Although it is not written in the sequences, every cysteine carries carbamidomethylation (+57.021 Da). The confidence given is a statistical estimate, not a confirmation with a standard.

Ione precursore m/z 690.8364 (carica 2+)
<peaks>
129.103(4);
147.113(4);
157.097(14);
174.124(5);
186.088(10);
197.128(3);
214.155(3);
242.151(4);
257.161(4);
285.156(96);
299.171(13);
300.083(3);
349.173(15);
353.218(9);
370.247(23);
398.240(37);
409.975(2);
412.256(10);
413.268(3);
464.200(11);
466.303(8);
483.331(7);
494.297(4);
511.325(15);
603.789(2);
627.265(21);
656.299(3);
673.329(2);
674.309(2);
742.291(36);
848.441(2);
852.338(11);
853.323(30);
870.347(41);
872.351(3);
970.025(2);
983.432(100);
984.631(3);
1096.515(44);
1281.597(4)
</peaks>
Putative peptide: VGQIIQDYDSDK
Assignment confidence: secure
Calculated monoisotopic mass: 1379.6569 Da
Share of listed intensity explained: 92%
Bonds covered: 10 of 11
Organism: Homo sapiens
Order not fixed by the main ion series: S10-D11
Assignments:
m/z 983.432: y8
m/z 285.156: b3
m/z 1096.515: y9
m/z 870.347: y7
m/z 398.240: b4
m/z 742.291: y6
m/z 853.323: y7-17
m/z 370.247: a4
m/z 627.265: y5
m/z 511.325: b5
m/z 349.173: y3
m/z 157.097: b2
m/z 299.171: GQI internal
m/z 464.200: y4
m/z 852.338: y7-18
m/z 186.088: GQ internal
m/z 412.256: GQII internal
m/z 483.331: a5
m/z 257.161: a3
m/z 129.103: a2
m/z 1281.597: y11
m/z 494.297: b5-17
m/z 147.113: y1
m/z 242.151: QI internal
m/z 214.155: QI-28 internal
m/z 603.789: y10-18^2

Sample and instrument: Sampled organism(s): Homo sapiens. Fragmentation was done with HCD.